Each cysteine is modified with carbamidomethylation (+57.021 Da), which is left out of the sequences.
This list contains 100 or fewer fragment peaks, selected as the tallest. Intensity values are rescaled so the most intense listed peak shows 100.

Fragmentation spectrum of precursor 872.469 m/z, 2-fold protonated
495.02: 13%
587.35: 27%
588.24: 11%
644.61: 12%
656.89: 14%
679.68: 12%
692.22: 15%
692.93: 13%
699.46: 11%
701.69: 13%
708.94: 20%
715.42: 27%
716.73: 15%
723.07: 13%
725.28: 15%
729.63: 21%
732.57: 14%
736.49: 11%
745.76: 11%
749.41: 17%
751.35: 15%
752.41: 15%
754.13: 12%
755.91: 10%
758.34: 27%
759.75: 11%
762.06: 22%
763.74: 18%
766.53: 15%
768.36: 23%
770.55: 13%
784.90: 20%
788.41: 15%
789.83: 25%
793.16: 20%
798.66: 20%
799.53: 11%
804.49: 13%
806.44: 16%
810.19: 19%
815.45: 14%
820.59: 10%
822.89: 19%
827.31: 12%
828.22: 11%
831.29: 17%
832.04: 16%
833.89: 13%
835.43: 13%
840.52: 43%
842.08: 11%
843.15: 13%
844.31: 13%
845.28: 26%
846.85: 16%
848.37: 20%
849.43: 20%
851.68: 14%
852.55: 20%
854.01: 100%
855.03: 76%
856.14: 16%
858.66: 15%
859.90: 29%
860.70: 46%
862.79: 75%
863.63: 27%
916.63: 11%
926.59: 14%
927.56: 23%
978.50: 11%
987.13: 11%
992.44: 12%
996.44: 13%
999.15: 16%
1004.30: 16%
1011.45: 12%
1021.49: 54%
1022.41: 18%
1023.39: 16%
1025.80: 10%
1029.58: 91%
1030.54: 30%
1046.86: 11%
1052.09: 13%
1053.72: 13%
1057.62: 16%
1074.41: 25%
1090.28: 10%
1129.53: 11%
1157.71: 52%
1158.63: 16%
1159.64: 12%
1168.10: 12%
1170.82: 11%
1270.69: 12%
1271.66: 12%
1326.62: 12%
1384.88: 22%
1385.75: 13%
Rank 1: M(+15.99)VINIQPDEISSIIR
Probability: 90%
Mods: oxidation on M1 | Molecular formula: C75H130N20O25S | Calculated mass: 1742.9237 Da | Intensity explained: 17% | Cleavages seen: 5 of 14 | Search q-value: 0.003 | Observed mass: 1742.923 Da | Order taken from the database: M1-I3, P7-D8, E9-R15
Matched peaks: y9 1029.58, y10 1157.71, y11 1270.69, y12 1384.88, b5 587.35, b6 715.42, b8 927.56, b5 isotope 588.24, y9 isotope 1030.54, y10 isotope 1158.63, y11 isotope 1271.66, y12 isotope 1385.75

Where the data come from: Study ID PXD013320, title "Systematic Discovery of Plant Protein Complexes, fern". Organism(s): Ceratopteris richardii. Experimental condition: run type: fraction series; material: frond extract; extract: native extract, size exclusion chromatography. For digestion, trypsin was used. Acquisition was done on Orbitrap Fusion. Fragments were measured at unit resolution, so match them within 0.5 m/z.